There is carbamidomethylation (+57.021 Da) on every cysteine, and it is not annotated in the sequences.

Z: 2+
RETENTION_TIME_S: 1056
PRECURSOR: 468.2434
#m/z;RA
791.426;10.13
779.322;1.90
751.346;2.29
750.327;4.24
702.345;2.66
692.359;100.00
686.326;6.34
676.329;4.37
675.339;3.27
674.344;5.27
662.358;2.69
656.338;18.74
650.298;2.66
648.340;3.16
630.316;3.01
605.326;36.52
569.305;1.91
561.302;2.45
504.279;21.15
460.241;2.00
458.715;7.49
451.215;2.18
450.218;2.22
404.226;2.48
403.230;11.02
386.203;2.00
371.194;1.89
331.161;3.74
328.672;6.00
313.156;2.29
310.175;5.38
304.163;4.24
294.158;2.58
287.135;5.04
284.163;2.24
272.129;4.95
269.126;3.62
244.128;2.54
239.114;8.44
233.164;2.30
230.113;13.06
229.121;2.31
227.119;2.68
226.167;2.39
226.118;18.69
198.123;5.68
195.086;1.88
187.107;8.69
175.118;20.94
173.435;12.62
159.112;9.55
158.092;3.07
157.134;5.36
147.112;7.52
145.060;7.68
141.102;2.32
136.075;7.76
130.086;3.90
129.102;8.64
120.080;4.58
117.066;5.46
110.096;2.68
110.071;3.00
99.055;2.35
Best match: GSVSTTVER 99%
Calculated mass: 934.4720 Da | Precursor error: +0.3 ppm | Share of listed intensity explained: 59% | From protein: Dihydrofolate synthase/folylpolyglutamate synthase (folC, D5RA58) | Protein's organism: Fusobacterium nucleatum | Neutral mass: 934.472 Da | Order not fixed by the main ion series: G1-S2
Peak identities:
y1 175.118
y2 304.163
y3 403.230
y4 504.279
y5 605.326
y6 692.359
y7 791.426
b2 145.060
b3 244.128
b4 331.161
y1-NH3 158.092
y2-NH3 287.135
y3-NH3 386.203
y5-H2O 2+ 294.158
y6-H2O 674.344
y6-NH3 675.339
b3-H2O 226.118
a2 117.066
SV-CO internal 159.112
SV internal 187.107
VE internal 229.121

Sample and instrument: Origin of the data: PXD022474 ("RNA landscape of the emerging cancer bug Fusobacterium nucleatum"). The sample was obtained from Fusobacterium nucleatum subsp. nucleatum ATCC 23726. The digestion used trypsin. Precursors were fragmented using HCD; instrument: Orbitrap Fusion.